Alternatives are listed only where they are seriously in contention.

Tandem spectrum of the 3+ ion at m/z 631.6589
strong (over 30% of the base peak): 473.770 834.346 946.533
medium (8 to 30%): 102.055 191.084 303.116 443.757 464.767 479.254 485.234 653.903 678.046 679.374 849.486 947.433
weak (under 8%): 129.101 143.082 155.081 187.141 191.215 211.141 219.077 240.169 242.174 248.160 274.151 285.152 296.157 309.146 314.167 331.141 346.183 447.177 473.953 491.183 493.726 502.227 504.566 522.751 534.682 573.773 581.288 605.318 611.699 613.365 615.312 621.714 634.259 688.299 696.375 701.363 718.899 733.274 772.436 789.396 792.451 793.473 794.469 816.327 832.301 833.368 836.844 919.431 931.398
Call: SMMGGGLAEIPGLSINFAK (99%)
Precursor error: +0.7 ppm; Organism: Homo sapiens; Precursor neutral mass: 1891.955 Da
Ions assigned: 473.770 y9^2+ | 946.533 y9 | 834.346 b9 | 102.055 imm(E) | 679.374 y6 | 191.084 a2 | 849.486 y8 | 947.433 b10 | 479.254 y4 | 464.767 y9-H2O^2+ | 211.141 int. IP | 816.327 b9-H2O | 792.451 y7 | 772.436 y16^2+ | 919.431 a10 | 219.077 b2 | 634.259 b7 | 129.101 y1-H2O | 155.081 int. PG

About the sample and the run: Sampled organism(s): Homo sapiens. Conditions of this sample: strain: HepaRG; material: differentiated HepaRG cells. Cleavage enzyme: trypsin. Instrument for these spectra: 6550 iFunnel Q-TOF LC/MS.